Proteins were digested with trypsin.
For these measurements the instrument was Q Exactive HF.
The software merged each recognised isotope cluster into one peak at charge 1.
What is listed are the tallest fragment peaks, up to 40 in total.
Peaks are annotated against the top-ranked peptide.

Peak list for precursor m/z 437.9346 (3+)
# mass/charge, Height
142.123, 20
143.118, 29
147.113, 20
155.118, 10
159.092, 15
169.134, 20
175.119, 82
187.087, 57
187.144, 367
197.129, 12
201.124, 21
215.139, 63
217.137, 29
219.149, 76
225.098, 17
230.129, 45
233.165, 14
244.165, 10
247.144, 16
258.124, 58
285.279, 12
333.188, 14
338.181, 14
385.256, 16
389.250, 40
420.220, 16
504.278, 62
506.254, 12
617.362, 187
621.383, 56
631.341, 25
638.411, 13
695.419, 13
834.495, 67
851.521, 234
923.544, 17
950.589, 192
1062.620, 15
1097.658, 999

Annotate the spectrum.
175.119 y1 +R, 385.256 y3 +PL, 638.411 y5 +PR, 851.521 y8 +GGV, 950.589 y9 +V, 1097.658 y10 +F, 215.139 b2 +TI, 621.383 y5-NH3, 834.495 y8-NH3, 197.129 b2-H2O, 187.144 a2, 219.149 internal-FV-CO, 247.144 internal-FV

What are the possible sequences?
TIFVGGVPRPLR [secure, 99%]